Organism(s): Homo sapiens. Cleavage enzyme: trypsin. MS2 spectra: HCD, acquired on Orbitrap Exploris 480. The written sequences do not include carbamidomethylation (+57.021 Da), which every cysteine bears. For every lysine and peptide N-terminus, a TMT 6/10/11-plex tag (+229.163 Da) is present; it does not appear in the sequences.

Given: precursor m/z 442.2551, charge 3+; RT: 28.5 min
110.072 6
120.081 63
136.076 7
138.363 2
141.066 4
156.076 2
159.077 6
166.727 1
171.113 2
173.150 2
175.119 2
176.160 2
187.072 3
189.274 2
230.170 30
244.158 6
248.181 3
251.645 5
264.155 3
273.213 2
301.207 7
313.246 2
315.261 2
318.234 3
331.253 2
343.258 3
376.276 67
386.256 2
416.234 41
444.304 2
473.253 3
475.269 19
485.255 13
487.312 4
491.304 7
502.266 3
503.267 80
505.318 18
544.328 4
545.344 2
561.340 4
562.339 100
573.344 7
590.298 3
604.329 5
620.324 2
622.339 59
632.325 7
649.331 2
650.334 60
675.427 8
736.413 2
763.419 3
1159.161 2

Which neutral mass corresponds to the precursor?
1323.743 Da, found by subtracting 1.00728 from the m/z and multiplying the difference by 3.

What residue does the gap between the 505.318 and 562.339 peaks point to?
The residue mass of glycine (G) is 57.021, which matches the gap of 57.021.

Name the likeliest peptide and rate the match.
AN(+0.98)SFLGEK
Probability correct: 0.99

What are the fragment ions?
y1 (376.276); y2 (505.318); y3 (562.339); y4 (675.427); b1 (301.207); b2 (416.234); b3 (503.267); b4 (650.334); b5 (763.419); y2-H2O (487.312); y2-H2O++ (244.158); y3-H2O (544.328); b3-H2O (485.255); b4-H2O (632.325); a1 (273.213); a3 (475.269); a4 (622.339); int(GE-CO) (159.077); int(LG) (171.113); int(GE) (187.072); imm F (120.081); whole tag (230.170)

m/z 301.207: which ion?
mz=301.207; ion=b1; description=the first residue (A), charge 1+

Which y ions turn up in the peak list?
y1, y2, y3 and y4.